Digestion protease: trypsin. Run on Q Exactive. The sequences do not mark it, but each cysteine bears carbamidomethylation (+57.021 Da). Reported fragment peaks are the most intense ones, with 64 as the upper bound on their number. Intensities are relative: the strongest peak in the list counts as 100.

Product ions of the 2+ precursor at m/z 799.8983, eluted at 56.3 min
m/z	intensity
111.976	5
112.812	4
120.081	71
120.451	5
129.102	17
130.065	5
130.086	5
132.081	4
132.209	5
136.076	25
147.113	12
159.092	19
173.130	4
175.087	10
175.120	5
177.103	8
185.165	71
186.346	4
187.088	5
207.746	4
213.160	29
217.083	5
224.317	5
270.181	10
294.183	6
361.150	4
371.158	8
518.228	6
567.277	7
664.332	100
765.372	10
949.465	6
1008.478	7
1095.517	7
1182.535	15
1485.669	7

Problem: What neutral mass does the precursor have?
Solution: Using (m/z − 1.00728) × 2, the mass is 1597.782 Da.

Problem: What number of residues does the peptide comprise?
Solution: A total of 15 residues.

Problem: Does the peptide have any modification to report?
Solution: Nope.

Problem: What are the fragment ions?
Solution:
m/z 147.113: y(1) +K
m/z 294.183: y(2) +F
m/z 567.277: y(5) +GSE
m/z 664.332: y(6) +P
m/z 765.372: y(7) +T
m/z 1008.478: y(9) +GW
m/z 1095.517: y(10) +S
m/z 1182.535: y(11) +S
m/z 213.160: b(2) +LV
m/z 270.181: b(3) +G
m/z 129.102: y(1)-H2O
m/z 130.086: y(1)-NH3
m/z 185.165: a(2)
m/z 217.083: SE internal
m/z 371.158: PGSE internal
m/z 518.228: PGSEF internal
m/z 120.081: immonium F
m/z 159.092: immonium W

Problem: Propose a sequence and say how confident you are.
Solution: {"LVGFSSGWTPGSEFK": "99%"}

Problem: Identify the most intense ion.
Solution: The peak at m/z 664.332 is assigned to y(6), which represents the last 6 residues (PGSEFK), charge 1+.

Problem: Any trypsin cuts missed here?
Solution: No site was missed.

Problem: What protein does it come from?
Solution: Apolipoprotein N-acyltransferase (lnt, S5ZNK4, Treponema pedis), residues 364 to 378.

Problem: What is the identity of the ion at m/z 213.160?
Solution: Assignment for m/z 213.160: b(2), i.e. the first 2 residues (LV), charge 1+.